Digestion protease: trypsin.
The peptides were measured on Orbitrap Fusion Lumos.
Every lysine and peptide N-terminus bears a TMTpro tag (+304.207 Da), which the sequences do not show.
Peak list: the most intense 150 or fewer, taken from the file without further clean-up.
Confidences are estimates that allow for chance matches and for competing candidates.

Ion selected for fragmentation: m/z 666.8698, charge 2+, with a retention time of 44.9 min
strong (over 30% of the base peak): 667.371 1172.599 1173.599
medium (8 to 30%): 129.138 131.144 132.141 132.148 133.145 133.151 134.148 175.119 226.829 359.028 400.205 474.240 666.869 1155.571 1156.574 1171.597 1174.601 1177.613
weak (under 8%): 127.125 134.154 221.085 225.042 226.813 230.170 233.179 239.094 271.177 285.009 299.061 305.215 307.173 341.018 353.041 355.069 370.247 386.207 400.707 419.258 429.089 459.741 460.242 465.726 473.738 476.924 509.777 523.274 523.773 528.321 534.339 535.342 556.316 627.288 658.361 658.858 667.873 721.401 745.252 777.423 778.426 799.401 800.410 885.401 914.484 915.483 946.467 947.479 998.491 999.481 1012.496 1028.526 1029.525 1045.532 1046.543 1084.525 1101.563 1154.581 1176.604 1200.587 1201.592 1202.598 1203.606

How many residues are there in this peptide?
Its length is 9 residues.

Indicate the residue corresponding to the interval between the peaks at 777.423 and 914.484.
The gap is 137.061, which matches histidine (H), residue mass 137.059.

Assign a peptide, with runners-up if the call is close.
NHGGEFVLR - secure, 99%

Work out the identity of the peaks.
ion	m/z
reporter ion	127.125
reporter ion	129.138
reporter ion	131.144
reporter ion	132.141
reporter ion	132.148
reporter ion	133.145
reporter ion	133.151
reporter ion	134.148
reporter ion	134.154
y1+	175.119
y2-NH3+	271.177
cleaved tag	305.215
y3-NH3+	370.247
b5++	400.205
b5++ isotope	400.707
b1+	419.258
b6++	473.738
b7++	523.274
a2+	528.321
y4+	534.339
y4+ isotope	535.342
b2+	556.316
parent-NH3++	658.361
parent++	666.869
y7+	777.423
b5+	799.401
b5+ isotope	800.410
y8+	914.484
b6+	946.467
b7+	1045.532

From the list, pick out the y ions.
y1, y4, y7 and y8.

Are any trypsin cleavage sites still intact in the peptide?
None.

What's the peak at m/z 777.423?
The signal at m/z 777.423 corresponds to y7+, namely the last 7 residues (GGEFVLR), charge 1+.